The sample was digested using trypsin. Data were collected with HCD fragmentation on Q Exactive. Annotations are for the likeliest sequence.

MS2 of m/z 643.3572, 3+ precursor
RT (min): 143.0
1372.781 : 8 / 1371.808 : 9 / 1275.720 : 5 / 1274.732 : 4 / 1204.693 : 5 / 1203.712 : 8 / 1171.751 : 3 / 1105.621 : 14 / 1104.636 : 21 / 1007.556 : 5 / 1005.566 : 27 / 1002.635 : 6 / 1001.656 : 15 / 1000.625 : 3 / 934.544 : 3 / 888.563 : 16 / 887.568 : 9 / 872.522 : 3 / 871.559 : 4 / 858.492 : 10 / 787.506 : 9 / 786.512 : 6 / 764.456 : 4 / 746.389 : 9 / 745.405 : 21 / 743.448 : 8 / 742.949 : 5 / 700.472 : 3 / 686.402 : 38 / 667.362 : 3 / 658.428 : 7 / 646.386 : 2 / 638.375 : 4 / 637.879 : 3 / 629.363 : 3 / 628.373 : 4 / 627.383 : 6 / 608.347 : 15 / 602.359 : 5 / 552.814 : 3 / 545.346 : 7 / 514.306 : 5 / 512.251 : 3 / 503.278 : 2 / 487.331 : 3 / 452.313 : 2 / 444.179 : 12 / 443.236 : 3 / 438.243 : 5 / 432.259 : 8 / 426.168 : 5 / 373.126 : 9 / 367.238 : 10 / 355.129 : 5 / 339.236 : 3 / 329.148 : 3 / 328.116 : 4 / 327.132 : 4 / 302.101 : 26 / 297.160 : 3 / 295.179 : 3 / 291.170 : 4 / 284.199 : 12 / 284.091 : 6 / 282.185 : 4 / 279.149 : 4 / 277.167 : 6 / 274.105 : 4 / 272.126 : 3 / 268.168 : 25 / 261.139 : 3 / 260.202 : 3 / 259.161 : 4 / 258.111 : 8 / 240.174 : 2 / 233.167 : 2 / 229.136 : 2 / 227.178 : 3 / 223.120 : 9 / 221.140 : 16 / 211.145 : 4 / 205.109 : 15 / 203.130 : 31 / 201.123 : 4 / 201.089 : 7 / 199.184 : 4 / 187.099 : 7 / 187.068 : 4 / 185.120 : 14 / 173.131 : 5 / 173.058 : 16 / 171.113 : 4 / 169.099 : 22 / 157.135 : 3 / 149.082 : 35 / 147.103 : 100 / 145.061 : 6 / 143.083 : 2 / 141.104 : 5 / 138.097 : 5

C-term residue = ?
Residue: lysine (K).

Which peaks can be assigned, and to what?
  291.170 y3 +GSK
  438.243 y4 +F
  608.347 y6 +GL
  745.405 y7 +H
  858.492 y8 +L
  1005.566 y9 +F
  503.278 y9 2+
  1104.636 y10 +V
  552.814 y10 2+
  1203.712 y11 +V
  602.359 y11 2+
  1274.732 y12 +A
  637.879 y12 2+
  1371.808 y13 +P
  686.402 y13 2+
  742.949 y14 2+ +L
  173.058 b2 +DG
  302.101 b3 +E
  444.179 b5 +AA
  629.363 y12-NH3 2+
  284.091 b3-H2O
  355.129 b4-H2O
  426.168 b5-H2O
  145.061 a2
  274.105 a3
  258.111 int(GEA)
  268.168 int(PAV)
  272.126 int(EAA)
  282.185 int(ALP)
  329.148 int(GEAA)
  367.238 int(PAVV)
  638.375 y12 2+ isotope
  743.448 y14 2+ isotope

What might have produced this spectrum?
DGEAALPAVVFLHGLFGSK, very strong, 99%

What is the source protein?
sn-1-specific diacylglycerol lipase ABHD11 (ABHD11, Q8NFV4), residues 52 to 70.

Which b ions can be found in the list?
b2, b3 and b5.